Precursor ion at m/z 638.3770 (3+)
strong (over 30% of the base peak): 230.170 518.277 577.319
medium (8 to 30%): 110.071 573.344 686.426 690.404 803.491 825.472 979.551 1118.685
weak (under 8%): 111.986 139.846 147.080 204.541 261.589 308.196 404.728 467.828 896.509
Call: (tmt)-SSNPPLATILIPPHAR
How sure: 90%
Other possibilities: none
Mods: a TMT 6/10/11-plex tag on the N-terminus | Chemical formula: C84[13C]4H146N23[15N]O23 | Calculated monoisotopic mass: 1912.1097 Da | Intensity explained: 80% | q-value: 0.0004 | Precursor neutral mass: 1912.109 Da | Order not fixed by the main ion series: S1-N3, P4-L6, T8-I9, P12-R16
Fragment matches: y5 577.319, y6 690.404, y7 803.491, b3 518.277, b6 825.472, b7 896.509, b8-H2O 979.551, int PPL 308.196, imm(H) 110.071, cleaved tag 230.170

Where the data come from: The specimen is from Homo sapiens. Sample details: material: lysate mix of HEK293, K-562, HepG2 cells and placenta; method: kinobeads pull-down, TMT labelled. Proteolytic enzyme: trypsin.